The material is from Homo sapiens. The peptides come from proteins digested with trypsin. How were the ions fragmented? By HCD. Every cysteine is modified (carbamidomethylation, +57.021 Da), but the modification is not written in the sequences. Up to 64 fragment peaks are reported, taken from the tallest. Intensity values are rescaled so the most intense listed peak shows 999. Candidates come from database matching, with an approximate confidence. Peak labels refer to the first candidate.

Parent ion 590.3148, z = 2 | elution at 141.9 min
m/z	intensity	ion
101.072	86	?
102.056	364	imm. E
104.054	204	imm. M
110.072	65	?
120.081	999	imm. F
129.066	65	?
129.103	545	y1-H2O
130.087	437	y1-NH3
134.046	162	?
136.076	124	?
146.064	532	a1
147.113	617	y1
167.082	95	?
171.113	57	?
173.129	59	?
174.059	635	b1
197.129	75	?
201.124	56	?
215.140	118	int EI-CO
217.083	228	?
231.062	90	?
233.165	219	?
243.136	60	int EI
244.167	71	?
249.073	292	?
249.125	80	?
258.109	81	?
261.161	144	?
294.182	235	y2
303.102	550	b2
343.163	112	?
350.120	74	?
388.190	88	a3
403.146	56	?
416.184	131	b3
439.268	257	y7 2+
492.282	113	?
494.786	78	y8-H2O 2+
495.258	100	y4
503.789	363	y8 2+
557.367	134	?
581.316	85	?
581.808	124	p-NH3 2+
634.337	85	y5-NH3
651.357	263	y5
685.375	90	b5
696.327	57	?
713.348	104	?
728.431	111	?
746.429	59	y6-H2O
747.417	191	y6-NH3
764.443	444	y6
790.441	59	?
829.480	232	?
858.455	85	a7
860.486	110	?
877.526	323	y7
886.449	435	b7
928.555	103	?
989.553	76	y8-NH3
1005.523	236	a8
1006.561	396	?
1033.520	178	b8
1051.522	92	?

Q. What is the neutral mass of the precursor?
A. In daltons, 1178.615, from (m/z − 1.00728) × 2.

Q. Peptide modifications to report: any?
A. Yes. Modification list: acetylation on the N-terminus.

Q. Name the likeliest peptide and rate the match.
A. [Acetyl]-MEIIRSNFK, confident

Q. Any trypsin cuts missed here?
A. 1 left uncut: after R5.

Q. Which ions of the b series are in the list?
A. b1, b2, b3, b5, b7 and b8.

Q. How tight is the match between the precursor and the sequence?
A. The deviation from the calculated m/z of 590.3132 is +2.8 ppm.

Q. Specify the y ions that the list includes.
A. y1, y2, y4, y5, y6, y7 and y8.